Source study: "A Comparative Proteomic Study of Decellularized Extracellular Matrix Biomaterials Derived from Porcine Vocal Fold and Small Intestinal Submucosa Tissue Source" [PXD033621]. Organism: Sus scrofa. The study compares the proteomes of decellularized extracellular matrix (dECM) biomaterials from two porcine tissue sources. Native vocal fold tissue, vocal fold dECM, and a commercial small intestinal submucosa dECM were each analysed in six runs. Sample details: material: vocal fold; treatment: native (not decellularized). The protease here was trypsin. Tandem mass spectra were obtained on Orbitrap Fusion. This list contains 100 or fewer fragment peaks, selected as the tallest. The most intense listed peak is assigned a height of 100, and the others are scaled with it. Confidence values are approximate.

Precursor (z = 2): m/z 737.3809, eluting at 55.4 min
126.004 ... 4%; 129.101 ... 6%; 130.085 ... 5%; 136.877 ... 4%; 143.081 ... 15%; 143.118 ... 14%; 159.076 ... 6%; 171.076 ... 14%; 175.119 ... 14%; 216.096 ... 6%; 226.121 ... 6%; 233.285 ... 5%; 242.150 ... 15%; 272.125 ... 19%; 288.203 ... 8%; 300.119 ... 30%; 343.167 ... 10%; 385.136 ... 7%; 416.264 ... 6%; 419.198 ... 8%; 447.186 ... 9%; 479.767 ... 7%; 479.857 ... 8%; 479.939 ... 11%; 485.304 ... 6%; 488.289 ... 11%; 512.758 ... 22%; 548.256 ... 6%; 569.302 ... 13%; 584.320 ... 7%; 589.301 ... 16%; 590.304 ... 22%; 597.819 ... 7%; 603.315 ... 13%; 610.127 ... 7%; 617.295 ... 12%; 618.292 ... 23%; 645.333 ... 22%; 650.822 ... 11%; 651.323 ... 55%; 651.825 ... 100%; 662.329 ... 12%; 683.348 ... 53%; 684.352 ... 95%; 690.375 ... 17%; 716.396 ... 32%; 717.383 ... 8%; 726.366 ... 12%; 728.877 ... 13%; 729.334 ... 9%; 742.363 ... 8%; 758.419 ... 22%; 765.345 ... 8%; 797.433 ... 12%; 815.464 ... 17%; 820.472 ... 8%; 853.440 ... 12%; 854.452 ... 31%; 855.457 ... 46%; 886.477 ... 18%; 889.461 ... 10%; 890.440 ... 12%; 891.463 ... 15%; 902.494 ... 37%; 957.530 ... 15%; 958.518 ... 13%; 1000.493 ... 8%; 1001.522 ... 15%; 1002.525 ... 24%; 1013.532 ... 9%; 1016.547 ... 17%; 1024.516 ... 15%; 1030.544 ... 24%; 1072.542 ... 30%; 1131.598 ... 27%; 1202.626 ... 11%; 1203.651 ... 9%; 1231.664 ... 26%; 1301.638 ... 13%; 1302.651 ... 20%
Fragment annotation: 143.081 is b2, 175.119 is y1, 272.125 is b3, 288.203 is y2, 343.167 is b4, 488.289 is y4, 603.315 is y5, 716.396 is y6, 728.877 is precursor-NH3^2, 815.464 is y7, 853.440 is b9-H2O, 902.494 is y8, 1013.532 is y9-NH3, 1030.544 is y9, 1131.598 is y10, 1202.626 is y11
Call: AAEATQSVLDAEIR
How sure: 0.99
Formula: C61H104N18O24
Monoisotopic mass: 1472.7471 Da
Precursor mass error: +0.1 ppm
Share of listed intensity explained: 20%
Backbone bonds with an ion: 11 of 13
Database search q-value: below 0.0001
Neutral mass: 1472.747 Da
Residues whose order the peaks leave open: A11-E12